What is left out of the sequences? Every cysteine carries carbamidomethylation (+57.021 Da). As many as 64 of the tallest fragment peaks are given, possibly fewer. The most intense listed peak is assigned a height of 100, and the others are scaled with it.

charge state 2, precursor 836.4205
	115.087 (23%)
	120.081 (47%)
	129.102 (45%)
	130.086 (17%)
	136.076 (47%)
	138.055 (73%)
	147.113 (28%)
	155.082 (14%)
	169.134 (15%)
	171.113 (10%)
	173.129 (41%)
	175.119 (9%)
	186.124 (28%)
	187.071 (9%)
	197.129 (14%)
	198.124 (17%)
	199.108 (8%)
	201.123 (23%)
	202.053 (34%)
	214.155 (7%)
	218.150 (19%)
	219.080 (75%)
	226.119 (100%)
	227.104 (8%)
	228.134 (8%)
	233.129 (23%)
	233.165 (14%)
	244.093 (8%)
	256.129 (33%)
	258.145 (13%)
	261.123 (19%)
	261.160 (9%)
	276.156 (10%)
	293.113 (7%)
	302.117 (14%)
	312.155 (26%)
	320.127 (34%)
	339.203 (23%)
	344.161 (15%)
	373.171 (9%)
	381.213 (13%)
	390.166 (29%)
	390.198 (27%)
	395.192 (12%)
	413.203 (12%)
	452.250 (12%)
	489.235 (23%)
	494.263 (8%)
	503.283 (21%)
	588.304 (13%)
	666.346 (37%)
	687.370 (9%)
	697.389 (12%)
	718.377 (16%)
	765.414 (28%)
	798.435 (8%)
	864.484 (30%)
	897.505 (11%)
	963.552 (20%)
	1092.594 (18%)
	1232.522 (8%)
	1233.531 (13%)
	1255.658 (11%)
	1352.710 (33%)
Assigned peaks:
* 129.102 = y1-H2O+
* 130.086 = y1-NH3+
* 136.076 = Imm-Y
* 147.113 = y1+
* 155.082 = b2-CH4SO+
* 219.080 = b2+
* 256.129 = b3-CH4SO+
* 258.145 = y2-H2O+
* 276.156 = y2+
* 302.117 = b3-H2O+
* 320.127 = b3+
* 373.171 = y3-NH3+
* 390.166 = internal-PYE
* 390.198 = y3+
* 489.235 = internal-PYEV
* 503.283 = y4+
* 588.304 = internal-PYEVV
* 666.346 = y5+
* 687.370 = internal-PYEVVV
* 718.377 = y12-H2O++
* 765.414 = y6+
* 864.484 = y7+
* 963.552 = y8+
* 1092.594 = y9+
* 1255.658 = y10+
* 1352.710 = y11+
Possible identities:
* AM(+15.99)TPYEVVVYLNEK	0.99
Modifications: oxidation on M2
Molecular formula: C76H118N16O24S
Monoisotopic mass: 1670.8226 Da
Mass error: +2.3 ppm
Bond coverage: 12 of 13
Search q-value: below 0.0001
Protein: Argininosuccinate synthase (argG, B6EMN8)
Location: 240-253
Taxon: Aliivibrio salmonicida
Precursor neutral mass: 1670.826 Da
Stretches of unproven order: A1-M2

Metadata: The sample comes from Aliivibrio salmonicida LFI1238. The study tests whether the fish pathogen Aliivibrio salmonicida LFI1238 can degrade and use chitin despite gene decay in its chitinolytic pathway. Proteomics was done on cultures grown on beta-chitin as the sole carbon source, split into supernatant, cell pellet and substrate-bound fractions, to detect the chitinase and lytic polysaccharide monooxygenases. Experimental condition: strain: LFI1238; medium: minimal medium with 1% beta-chitin as sole carbon source; time: mid-exponential phase. Protease used: trypsin. How were the spectra acquired? On Q Exactive, using HCD.